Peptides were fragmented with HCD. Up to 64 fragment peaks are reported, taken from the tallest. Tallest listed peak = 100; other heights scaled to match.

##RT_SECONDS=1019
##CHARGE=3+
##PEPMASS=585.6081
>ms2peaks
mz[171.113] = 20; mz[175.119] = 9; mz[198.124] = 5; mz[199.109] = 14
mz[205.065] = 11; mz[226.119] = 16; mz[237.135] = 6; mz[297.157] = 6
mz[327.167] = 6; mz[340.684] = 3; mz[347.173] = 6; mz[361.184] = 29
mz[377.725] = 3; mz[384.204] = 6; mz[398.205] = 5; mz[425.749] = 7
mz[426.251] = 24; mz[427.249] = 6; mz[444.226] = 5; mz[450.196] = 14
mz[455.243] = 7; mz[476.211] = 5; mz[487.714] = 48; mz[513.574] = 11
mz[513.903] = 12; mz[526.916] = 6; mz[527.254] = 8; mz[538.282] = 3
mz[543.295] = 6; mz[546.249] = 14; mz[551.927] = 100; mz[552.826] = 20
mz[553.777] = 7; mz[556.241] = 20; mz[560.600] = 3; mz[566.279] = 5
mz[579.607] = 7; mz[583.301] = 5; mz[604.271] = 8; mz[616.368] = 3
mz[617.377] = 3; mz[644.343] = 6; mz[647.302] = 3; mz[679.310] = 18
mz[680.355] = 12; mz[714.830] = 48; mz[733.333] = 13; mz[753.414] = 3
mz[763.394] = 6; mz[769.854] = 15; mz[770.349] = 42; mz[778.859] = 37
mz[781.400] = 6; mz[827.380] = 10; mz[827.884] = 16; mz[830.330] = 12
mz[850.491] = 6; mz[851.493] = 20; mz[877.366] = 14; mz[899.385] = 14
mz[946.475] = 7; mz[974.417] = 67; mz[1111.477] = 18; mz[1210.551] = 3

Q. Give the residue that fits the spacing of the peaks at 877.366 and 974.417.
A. Difference 97.051, in line with proline (P) (residue mass 97.053).

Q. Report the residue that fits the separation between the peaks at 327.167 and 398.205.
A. Delta = 71.038; match: alanine (A) (residue mass 71.037).

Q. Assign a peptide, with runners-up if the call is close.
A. TPQAFVHPSEQDGERG - 98%

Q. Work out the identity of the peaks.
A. y15^3 at 551.927, y9 at 974.417, y13^2 at 714.830, y9^2 at 487.714, y14-17^2 at 770.349, y14^2 at 778.859, y3 at 361.184, a2 at 171.113, y10^2 at 556.241, y12^2 at 679.310, y10 at 1111.477, int(PQ) at 226.119, y15^2 M+1 at 827.884, y14-18^2 at 769.854, y8 at 877.366, b2 at 199.109, int(PQAFVH) at 680.355, y15^2 at 827.380, int(AFVH) at 455.243, parent-18^3 at 579.607, b6 at 644.343, int(PQAFV) at 543.295, int(QAF) at 347.173, int(FVH) at 384.204, b7 at 781.400, int(VH) at 237.135, int(PQA) at 297.157, b3 at 327.167, b7-18 at 763.394, int(PQAF) at 444.226, int(PQ-28) at 198.124, b4 at 398.205, y11 at 1210.551